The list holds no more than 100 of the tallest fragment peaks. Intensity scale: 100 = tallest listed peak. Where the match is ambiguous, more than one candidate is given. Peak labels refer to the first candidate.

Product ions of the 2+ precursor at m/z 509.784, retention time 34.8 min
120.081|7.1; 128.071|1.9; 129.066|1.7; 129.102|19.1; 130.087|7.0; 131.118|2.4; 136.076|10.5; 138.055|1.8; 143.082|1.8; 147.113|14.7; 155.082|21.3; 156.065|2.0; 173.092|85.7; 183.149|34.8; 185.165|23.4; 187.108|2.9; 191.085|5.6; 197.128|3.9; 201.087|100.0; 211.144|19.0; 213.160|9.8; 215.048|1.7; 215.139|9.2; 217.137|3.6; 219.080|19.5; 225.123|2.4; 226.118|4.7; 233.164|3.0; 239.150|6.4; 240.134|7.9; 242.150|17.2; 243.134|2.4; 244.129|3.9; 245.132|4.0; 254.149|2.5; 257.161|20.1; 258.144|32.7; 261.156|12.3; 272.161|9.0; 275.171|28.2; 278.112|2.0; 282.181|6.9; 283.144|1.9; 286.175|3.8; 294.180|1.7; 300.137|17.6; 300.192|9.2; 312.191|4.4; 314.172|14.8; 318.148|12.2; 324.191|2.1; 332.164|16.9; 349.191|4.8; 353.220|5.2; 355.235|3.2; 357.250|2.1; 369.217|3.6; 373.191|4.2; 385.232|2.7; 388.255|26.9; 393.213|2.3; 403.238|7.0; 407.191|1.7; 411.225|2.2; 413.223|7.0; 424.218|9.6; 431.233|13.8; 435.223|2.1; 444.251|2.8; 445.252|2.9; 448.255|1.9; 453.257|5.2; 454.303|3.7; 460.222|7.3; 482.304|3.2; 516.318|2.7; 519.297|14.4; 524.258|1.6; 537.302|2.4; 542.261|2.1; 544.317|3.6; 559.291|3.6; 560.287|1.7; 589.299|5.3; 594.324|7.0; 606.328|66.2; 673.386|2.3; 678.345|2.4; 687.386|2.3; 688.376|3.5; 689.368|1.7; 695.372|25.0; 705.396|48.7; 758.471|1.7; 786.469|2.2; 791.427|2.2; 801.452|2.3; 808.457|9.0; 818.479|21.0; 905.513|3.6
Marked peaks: 129.102 (y1-18), 130.087 (y1-17), 147.113 (y1), 173.092 (a2), 185.165 (internal IV-28), 187.108 (internal VS), 191.085 (internal SM-28), 201.087 (b2), 213.160 (internal IV), 215.139 (internal EI-28), 217.137 (internal ML-28), 219.080 (internal SM), 225.123 (internal EI-18), 242.150 (internal LQ), 243.134 (internal EI), 245.132 (internal ML), 257.161 (y2-18), 258.144 (y2-17), 275.171 (y2), 282.181 (internal IVS-18), 286.175 (a3), 300.137 (internal VSM-18), 300.192 (internal IVS), 314.172 (b3), 318.148 (internal VSM), 332.164 (internal SML), 373.191 (internal MLQ), 388.255 (y3), 431.233 (internal IVSM), 460.222 (internal SMLQ), 519.297 (y4), 589.299 (y5-17), 606.328 (y5), 687.386 (y6-18), 688.376 (y6-17), 705.396 (y6), 801.452 (y7-17), 818.479 (y7)
First choice: AEIVSMLQK (prob. 99%)
PTMs: none
Molecular formula: C44H79N11O14S
Neutral mass: 1017.553 Da
Order not shown by the fragments: A1-E2
Further peaks fit a co-eluting peptide: LPITGLYNK, charge 2, m/z 509.80; its peaks: 211.144 (b2), 261.156 (y2), 424.218 (y3), 537.302 (y4), 594.324 (y5), 695.372 (y6), 808.457 (y7), 905.513 (y8)

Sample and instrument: Sample details: run type: standard. Fragmentation | HCD. No biological sample was used; the peptides were synthesised.